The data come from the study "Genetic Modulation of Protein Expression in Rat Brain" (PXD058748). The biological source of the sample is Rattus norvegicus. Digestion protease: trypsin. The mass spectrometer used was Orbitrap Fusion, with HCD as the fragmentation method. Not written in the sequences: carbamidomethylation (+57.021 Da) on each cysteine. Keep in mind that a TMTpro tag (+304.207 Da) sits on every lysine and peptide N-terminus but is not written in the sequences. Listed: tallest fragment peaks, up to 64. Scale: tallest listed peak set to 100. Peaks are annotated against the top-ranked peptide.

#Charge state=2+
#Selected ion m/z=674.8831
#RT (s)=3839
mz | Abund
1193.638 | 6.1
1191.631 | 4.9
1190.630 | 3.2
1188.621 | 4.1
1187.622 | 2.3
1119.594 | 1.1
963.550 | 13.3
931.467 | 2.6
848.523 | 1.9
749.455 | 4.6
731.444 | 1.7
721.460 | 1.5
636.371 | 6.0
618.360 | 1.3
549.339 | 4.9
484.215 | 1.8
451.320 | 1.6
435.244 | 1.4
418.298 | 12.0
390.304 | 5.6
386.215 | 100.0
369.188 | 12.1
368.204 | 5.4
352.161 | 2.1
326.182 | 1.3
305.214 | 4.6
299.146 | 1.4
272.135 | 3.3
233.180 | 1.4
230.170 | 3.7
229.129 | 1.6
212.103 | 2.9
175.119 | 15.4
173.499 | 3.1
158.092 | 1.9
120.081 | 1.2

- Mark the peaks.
  y1+ +R 175.119
y3+ +PN 386.215
y8+ 931.467
b1+ +I 418.298
b2+ +M 549.339
b3+ +S 636.371
b4+ +I 749.455
b5+ +V 848.523
b6+ +D 963.550
y1-NH3+ 158.092
y2-NH3+ 272.135
y3-H2O+ 368.204
y3-NH3+ 369.188
y4-NH3+ 484.215
b3-H2O+ 618.360
b4-H2O+ 731.444
a1+ 390.304
a4+ 721.460
internal PN 212.103
whole tag 305.214

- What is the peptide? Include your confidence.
  IMSIVDPNR
Probability: 99%

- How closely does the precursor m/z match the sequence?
  The error is +0.8 ppm relative to the theoretical m/z of 674.8825.

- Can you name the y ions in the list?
  y1, y3 and y8.

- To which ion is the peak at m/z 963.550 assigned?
  m/z 963.550 is identified as b6+, representing the first 6 residues (IMSIVD), charge 1+.

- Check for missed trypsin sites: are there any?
  No missed sites.